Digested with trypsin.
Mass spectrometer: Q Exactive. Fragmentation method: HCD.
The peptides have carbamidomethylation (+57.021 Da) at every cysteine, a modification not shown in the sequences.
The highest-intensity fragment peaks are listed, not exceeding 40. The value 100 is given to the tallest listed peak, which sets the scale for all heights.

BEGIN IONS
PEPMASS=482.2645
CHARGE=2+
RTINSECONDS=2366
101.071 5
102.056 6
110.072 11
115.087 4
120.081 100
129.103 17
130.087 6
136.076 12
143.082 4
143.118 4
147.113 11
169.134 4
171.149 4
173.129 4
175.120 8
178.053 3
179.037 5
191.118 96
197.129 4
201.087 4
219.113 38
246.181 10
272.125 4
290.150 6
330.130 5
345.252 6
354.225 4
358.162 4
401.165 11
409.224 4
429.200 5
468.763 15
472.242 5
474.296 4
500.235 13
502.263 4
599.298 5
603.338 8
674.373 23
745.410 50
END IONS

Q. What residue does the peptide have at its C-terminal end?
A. Lysine, written K.

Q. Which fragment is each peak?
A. 147.113 -> y1 +K | 246.181 -> y2 +V | 345.252 -> y3 +V | 474.296 -> y4 +E | 603.338 -> y5 +E | 674.373 -> y6 +A | 745.410 -> y7 +A | 219.113 -> b2 +AF | 290.150 -> b3 +A | 129.103 -> y1-H2O | 130.087 -> y1-NH3 | 191.118 -> a2 | 115.087 -> internal-AA-CO | 143.082 -> internal-AA | 201.087 -> internal-AE | 272.125 -> internal-AAE | 330.130 -> internal-AEE | 358.162 -> internal-EEV | 401.165 -> internal-AAEE | 429.200 -> internal-AEEV | 102.056 -> imm. E | 120.081 -> imm. F

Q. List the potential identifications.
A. AFAAEEVVK - very strong

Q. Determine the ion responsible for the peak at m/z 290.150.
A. The identity of the m/z 290.150 peak is b3: the first 3 residues (AFA), charge 1+.